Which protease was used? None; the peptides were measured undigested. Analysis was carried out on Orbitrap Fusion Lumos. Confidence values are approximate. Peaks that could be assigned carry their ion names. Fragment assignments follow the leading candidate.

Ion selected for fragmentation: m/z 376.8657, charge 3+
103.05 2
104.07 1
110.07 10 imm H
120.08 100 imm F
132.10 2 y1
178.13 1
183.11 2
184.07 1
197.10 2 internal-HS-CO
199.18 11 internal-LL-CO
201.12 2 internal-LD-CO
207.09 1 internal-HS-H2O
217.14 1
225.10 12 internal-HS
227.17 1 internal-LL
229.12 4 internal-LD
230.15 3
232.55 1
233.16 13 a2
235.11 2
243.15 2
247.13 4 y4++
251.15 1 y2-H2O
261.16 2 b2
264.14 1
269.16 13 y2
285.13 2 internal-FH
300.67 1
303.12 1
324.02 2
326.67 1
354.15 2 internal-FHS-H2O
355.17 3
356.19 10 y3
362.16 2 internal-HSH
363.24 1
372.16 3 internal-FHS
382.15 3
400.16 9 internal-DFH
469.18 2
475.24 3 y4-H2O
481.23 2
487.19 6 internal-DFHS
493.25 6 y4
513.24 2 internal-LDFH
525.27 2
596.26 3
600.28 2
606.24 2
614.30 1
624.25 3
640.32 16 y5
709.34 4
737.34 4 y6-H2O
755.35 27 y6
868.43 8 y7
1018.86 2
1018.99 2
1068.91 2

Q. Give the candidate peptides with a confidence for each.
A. FLLDFHSHL
Assignment confidence: 99%
Could also be: none close

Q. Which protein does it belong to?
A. MPN domain-containing protein (MPND, Q8N594, Homo sapiens), residues 280 to 288.

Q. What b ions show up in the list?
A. b2.